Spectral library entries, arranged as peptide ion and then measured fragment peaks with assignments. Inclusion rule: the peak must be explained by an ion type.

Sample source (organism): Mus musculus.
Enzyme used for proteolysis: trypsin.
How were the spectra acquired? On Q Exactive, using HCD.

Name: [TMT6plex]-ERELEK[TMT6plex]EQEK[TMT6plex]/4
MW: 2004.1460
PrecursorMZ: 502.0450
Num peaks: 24
102.0556 22 Imm-E
230.1705 100 intact tag
244.1547 8 y_2-H2O++
258.1604 18 b_2++
322.6827 10 b_3++
331.2194 9 a_1
359.2137 10 b_1
376.2759 39 y_1
443.7461 11 b_5++
458.2653 17 b_7+++
487.3083 18 y_2-H2O
498.2895 17 b_2-NH3
505.3183 23 y_2
560.3425 13 y_5++
613.8622 12 b_6-NH3++
615.3645 8 y_3-H2O
616.3497 49 internal EK[TMT6plex]E
624.8630 7 y_6++
627.3305 34 b_3-NH3
633.3759 19 y_3
678.3819 9 b_7-NH3++
681.4049 9 y_7++
740.4147 7 b_4-NH3
762.4192 8 y_4
Confidence in the match: 99%

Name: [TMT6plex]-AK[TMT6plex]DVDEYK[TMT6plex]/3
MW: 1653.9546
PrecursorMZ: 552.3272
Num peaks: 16
102.0556 7 Imm-E
136.0758 6 Imm-Y
230.1703 100 intact tag
273.2130 5 a_1
301.2079 7 b_1
376.2758 34 y_1
387.2497 74 b_3++
494.2978 43 b_5++
539.3397 16 y_2
558.8205 9 b_6++
650.3725 5 y_3-H2O
668.3817 26 y_3
773.4933 5 b_3
783.4075 9 y_4
882.4770 11 y_5
987.5869 6 b_5
Confidence in the match: 99%

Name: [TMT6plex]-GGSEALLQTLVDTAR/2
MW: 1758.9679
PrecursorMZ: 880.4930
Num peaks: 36
145.0973 7 internal TA-CO
158.0926 16 y_1-NH3
173.0923 8 internal TA
175.1192 65 y_1
229.1299 5 y_2-NH3
230.1705 71 intact tag
242.1502 6 internal LQ
246.1566 9 y_2
259.1965 7 a_1
287.1919 15 b_1
316.2178 6 a_2
330.1776 5 y_3-NH3
344.2139 11 b_2
347.2039 100 y_3
403.2507 10 a_3
431.2459 15 b_3
445.2040 8 y_4-NH3
462.2308 9 y_4
532.2938 22 a_4
560.2881 45 b_4
603.3304 9 a_5
631.3250 60 b_5
716.4163 10 a_6
744.4091 66 b_6
775.4329 7 y_7
857.4940 32 b_7
871.9863 10 p-NH3++
903.4883 10 y_8
985.5530 18 b_8
1016.5743 10 y_9
1068.5922 7 b_9-H2O
1069.5894 7 b_9-H2O iso1
1086.6053 7 b_9
1129.6591 5 y_10
1200.6914 12 y_11
1413.7803 9 b_12
Confidence in the match: 99%

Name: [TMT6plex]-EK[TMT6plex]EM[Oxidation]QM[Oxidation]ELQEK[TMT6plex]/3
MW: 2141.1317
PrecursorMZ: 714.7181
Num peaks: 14
230.1701 100 intact tag
331.2181 12 a_1
359.2122 18 b_1
376.2756 66 y_1
423.2600 47 b_3++
487.3068 9 y_2-H2O
505.3184 42 y_2
616.3500 13 y_3-NH3
633.3772 40 y_3
693.3834 28 p-CH4SO+++
746.4592 31 y_4
845.5135 11 b_3
875.5062 16 y_5
1056.6055 7 b_5-CH4SO
Confidence in the match: 99%

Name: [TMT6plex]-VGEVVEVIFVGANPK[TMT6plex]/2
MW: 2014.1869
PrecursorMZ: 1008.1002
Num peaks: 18
120.0811 16 Imm-F
199.1456 4 internal VV
230.1702 100 intact tag
301.2433 5 a_1
329.2375 4 b_1
376.2751 35 y_1
386.2602 9 b_2
473.3283 77 y_2
487.3081 21 a_3
515.3013 44 b_3
614.3705 35 b_4
713.4380 27 b_5
715.4333 19 y_5
814.4929 8 y_6
842.4818 38 b_6
941.5454 24 b_7
961.5670 6 y_7
1054.6337 9 b_8
Confidence in the match: 99%

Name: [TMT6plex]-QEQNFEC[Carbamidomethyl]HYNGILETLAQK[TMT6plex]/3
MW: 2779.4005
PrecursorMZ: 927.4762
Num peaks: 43
110.0718 100 Imm-H
120.0811 25 Imm-F
133.0432 9 Imm-C(cam)
136.0760 9 Imm-Y
230.1705 71 intact tag
270.1017 11 internal C[Carbamidomethyl]H-CO
273.1346 7 internal HY-CO
298.0977 8 internal C[Carbamidomethyl]H
301.1296 7 internal HY
330.2348 9 a_1
335.1350 5 internal YNG
358.2290 19 b_1
376.2760 53 y_1
459.2771 5 a_2
487.2717 19 b_2
487.3087 10 y_2-NH3
504.3348 32 y_2
575.3723 54 y_3
615.3304 18 b_3
651.7917 17 b_8++
688.4568 22 y_4
729.3723 36 b_4
733.3235 7 b_9++
733.8246 9 b_9++ iso1
789.5034 24 y_5
790.3441 9 b_10++
810.3448 6 b_11-NH3++
818.8551 15 b_11++
819.3563 26 b_11++ iso1
848.4451 8 a_5
875.3986 6 b_12++
875.9028 9 b_12++ iso1
876.4475 22 b_5
918.5472 21 y_6
977.4870 6 a_6
988.4631 6 b_6-NH3
1005.4847 40 b_6
1031.6321 22 y_7
1137.5206 9 a_7
1148.4934 6 b_7-NH3
1165.5164 28 b_7
1201.7338 7 y_9
1315.7775 5 y_10
Confidence in the match: 99%